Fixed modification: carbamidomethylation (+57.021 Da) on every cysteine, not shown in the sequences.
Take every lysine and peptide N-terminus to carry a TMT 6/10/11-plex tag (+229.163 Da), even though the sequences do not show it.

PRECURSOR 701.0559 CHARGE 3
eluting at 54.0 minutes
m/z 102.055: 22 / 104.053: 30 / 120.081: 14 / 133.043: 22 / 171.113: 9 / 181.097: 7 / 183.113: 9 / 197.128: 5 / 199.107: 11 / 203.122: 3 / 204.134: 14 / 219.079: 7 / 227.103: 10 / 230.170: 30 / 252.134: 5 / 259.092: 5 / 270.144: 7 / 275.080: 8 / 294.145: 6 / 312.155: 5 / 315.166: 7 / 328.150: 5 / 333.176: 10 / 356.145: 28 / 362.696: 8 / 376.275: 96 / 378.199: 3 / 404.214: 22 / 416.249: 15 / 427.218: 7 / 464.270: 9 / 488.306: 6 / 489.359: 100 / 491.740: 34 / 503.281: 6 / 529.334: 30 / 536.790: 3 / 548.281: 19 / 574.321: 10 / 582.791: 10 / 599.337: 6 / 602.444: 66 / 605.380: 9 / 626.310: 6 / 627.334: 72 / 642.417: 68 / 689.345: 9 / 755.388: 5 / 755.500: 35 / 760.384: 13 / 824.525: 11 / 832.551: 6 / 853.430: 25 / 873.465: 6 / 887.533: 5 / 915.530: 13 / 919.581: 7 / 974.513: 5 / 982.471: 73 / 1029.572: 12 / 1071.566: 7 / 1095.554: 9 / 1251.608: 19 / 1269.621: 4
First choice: SFYPEEISSMVLIK
Match probability: 99%
Modified residues: only the fixed ones; Explained intensity: 57%; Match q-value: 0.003
Fragment matches: [(489.359, "y2"), (376.275, "y1"), (982.471, "b6"), (627.334, "b3"), (602.444, "y3"), (230.170, "intact tag"), (104.053, "imm M"), (356.145, "int PEE"), (853.430, "b5"), (102.055, "imm E"), (1251.608, "b9-H2O"), (120.081, "imm F"), (199.107, "int PE-CO"), (227.103, "int PE"), (1095.554, "b7"), (464.270, "b2"), (919.581, "y6"), (219.079, "int SM"), (599.337, "a3"), (832.551, "y5"), (259.092, "int EE"), (1269.621, "b9")]

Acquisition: The sample comes from Eriocheir sinensis. Proteome profiling of the androgenic gland of the Chinese mitten crab, part of a genome project that combined multiple omics to study sexual development. Androgenic gland samples from three crabs were analysed with no experimental groups. Recorded for this sample: material: androgenic gland. The digest was prepared with trypsin. The fragmentation method was HCD, and the measurements were made on Q Exactive HF.